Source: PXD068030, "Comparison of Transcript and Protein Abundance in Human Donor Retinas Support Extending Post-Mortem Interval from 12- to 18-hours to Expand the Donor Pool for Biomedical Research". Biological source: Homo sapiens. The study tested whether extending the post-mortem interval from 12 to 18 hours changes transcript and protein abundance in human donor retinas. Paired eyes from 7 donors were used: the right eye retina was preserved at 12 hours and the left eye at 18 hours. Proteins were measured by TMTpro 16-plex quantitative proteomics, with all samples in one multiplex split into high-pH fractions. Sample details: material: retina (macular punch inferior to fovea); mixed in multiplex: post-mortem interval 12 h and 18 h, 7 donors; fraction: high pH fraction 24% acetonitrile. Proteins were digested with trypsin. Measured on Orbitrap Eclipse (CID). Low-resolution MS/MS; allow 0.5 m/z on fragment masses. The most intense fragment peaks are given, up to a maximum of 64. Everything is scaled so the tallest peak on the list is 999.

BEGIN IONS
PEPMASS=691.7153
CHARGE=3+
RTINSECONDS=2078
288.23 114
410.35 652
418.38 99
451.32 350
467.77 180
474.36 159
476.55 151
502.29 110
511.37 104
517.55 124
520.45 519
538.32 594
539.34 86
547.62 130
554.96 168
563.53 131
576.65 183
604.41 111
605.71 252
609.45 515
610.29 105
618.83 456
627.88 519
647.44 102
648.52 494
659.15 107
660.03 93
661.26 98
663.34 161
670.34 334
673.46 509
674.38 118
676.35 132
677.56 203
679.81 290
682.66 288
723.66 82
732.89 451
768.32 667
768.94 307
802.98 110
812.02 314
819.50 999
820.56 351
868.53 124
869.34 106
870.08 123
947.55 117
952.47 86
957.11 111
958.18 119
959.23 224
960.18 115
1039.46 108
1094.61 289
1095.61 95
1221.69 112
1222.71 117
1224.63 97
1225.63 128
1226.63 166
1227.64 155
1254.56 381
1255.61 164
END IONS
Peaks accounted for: 410.35 -> y5++ | 451.32 -> y1 | 474.36 -> y6++ | 511.37 -> b7-H2O++ | 520.45 -> b7++ | 538.32 -> y2 | 539.34 -> y2 M+1 | 554.96 -> b8-H2O++ | 609.45 -> y3 | 610.29 -> y3 M+1 | 618.83 -> b9-H2O++ | 627.88 -> b9++ | 676.35 -> b10++ | 732.89 -> b11++ | 768.32 -> b12++ | 802.98 -> b13-H2O++ | 812.02 -> b13++ | 819.50 -> y5 | 820.56 -> y5 M+1 | 947.55 -> y6 | 952.47 -> b6 | 1039.46 -> b7 | 1254.56 -> b9 | 1255.61 -> b9 M+1
Candidates: {"[Acetyl]-SESSSK[TMTpro]SSQPLASK[TMTpro]": "99%"}
Elemental formula: C75[13C]14H151N19[15N]4O32
Error: -0.3 ppm
Matched intensity: 54%
Backbone bonds with an ion: 8 of 13
Protein: High mobility group protein HMG-I/HMG-Y (HMGA1, P17096)
Position in protein: 2-15
Order taken from the database: S1-K6